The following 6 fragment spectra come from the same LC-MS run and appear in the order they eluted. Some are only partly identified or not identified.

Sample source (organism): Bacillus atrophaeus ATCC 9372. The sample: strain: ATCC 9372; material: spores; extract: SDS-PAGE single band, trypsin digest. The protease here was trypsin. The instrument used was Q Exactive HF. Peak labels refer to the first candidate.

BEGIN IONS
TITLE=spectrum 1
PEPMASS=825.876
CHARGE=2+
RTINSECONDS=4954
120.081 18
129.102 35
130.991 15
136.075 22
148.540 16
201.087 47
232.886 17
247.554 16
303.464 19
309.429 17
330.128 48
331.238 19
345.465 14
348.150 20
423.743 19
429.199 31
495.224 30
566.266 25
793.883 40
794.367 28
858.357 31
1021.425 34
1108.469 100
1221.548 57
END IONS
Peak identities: 566.27 is y5; 1021.43 is y8; 1108.47 is y9; 1221.55 is y10; 201.09 is b2; 330.13 is b3; 429.20 is b4; 136.08 is imm Y
Top candidate: AEEVLSYYENGGYR selected as M+1 - fairly confident, 90%

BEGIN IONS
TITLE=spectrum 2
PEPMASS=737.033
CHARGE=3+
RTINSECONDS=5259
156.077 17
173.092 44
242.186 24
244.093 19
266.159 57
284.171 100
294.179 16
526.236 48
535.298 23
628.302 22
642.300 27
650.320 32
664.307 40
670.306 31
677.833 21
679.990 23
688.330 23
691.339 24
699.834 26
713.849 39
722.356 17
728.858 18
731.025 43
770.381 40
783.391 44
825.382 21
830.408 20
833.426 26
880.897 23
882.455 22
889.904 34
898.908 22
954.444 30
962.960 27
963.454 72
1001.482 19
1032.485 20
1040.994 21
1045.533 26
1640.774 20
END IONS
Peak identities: 284.17 is y2; 670.31 is y6; 783.39 is y7; 882.46 is y8; 1045.53 is y9; 173.09 is b2; 526.24 is b9 2+; 664.31 is b11 2+; 713.85 is b12 2+; 770.38 is b13 2+; 963.45 is b17 2+; 266.16 is y2-H2O; 628.30 is y11-H2O 2+; 825.38 is y14-H2O 2+; 889.90 is y15-NH3 2+; 954.44 is b17-H2O 2+; 731.03 is precursor-H2O 3+; 242.19 is internal-LK
Top candidate: TALKQDQLDLYVIGDVDHK, carrying a calcium ion in place of two protons (+37.947 Da) at an undetermined site - tentative, 40% / another sequence or form - tentative, 60%

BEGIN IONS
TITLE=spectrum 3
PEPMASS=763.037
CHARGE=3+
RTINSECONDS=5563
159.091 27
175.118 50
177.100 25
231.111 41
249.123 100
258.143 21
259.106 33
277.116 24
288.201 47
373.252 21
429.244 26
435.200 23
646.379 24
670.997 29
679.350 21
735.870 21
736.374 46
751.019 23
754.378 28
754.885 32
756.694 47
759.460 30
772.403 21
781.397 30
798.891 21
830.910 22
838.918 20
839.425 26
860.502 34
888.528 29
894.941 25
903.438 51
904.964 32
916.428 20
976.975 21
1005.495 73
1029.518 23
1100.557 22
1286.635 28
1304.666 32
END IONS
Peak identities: 646.38 is y5; 759.46 is y6; 860.50 is y7; 1304.67 is y11; 781.40 is y13 2+; 838.92 is y14 2+; 903.44 is y15 2+; 976.98 is y16 2+; 1005.50 is y17 2+; 277.12 is b2; 258.14 is y2-H2O; 772.40 is y13-H2O 2+; 894.94 is y15-NH3 2+; 259.11 is b2-H2O; 249.12 is a2; 756.69 is precursor-H2O 3+; 159.09 is imm W; 839.43 is y14 2+ M+1
Top candidate: EFGFEDEKGSNWTLKELEK selected as M+1 - fairly confident, 90%

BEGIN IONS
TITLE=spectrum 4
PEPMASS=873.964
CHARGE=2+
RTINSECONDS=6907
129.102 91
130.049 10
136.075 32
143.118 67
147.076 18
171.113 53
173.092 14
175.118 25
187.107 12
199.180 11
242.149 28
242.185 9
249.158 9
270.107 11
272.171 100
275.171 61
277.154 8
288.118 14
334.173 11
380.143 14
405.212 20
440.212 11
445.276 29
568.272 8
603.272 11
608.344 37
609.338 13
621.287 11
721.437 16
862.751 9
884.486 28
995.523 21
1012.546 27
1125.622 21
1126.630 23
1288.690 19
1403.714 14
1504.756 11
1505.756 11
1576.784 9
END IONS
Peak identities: 147.08 is y1; 275.17 is y2; 445.28 is y4; 608.34 is y5; 884.49 is y7; 1012.55 is y8; 1125.62 is y9; 1288.69 is y10; 1403.71 is y11; 1504.76 is y12; 171.11 is b2; 242.15 is b3; 621.29 is b6; 130.05 is y1-NH3; 995.52 is y8-NH3; 440.21 is b5-H2O; 603.27 is b6-H2O; 143.12 is a2; 173.09 is internal-AT; 242.19 is internal-LK; 249.16 is internal-YI-CO; 270.11 is internal-ATD-H2O; 277.15 is internal-YI; 288.12 is internal-ATD; 334.17 is internal-LYG; 380.14 is internal-TDY; 405.21 is internal-YIQ; 568.27 is internal-YIQY; 136.08 is imm Y; 1126.63 is y9 M+1; 1505.76 is y12 M+1
Top candidate: GIATDYIQYLYGLKQ selected as M+1 - confident, 99%

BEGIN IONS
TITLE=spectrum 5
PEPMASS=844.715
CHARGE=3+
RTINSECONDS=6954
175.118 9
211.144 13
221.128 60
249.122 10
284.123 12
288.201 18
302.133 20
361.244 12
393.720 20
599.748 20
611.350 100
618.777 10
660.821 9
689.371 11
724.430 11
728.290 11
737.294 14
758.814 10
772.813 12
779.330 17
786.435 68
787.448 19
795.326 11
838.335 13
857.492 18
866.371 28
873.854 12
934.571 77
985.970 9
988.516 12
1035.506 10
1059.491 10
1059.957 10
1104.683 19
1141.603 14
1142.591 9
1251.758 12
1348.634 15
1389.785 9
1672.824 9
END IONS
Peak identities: 361.24 is y3; 786.44 is y8; 393.72 is y8 2+; 988.52 is y10; 866.37 is y17 2+; 302.13 is b3; 284.12 is b3-H2O
Top candidate: VSDLGITDPFDMGSAMAPAAADTIK, carrying a calcium ion in place of two protons (+37.947 Da) at an undetermined site - tentative, 40% / another sequence or form - tentative, 60%

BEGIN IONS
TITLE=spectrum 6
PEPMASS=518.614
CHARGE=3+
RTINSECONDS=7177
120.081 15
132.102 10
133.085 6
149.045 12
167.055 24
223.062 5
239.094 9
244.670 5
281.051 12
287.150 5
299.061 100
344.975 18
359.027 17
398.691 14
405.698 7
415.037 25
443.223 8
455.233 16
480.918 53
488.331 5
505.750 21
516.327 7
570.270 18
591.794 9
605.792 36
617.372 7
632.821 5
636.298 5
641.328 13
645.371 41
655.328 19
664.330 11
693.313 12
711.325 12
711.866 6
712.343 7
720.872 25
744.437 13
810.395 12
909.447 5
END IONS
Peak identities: 132.10 is y1; 711.33 is y6; 810.40 is y7; 909.45 is y8; 516.33 is b4; 645.37 is b5; 744.44 is b6; 570.27 is b9 2+; 605.79 is b10 2+; 655.33 is b11 2+; 711.87 is b12 2+; 693.31 is y6-H2O; 287.15 is b2-NH3; 488.33 is a4; 617.37 is a5; 120.08 is imm F
Top candidate: FRLVEVVEEAVII and a calcium ion in place of two protons (+37.947 Da), position not fixed by the fragments - fairly confident, 90%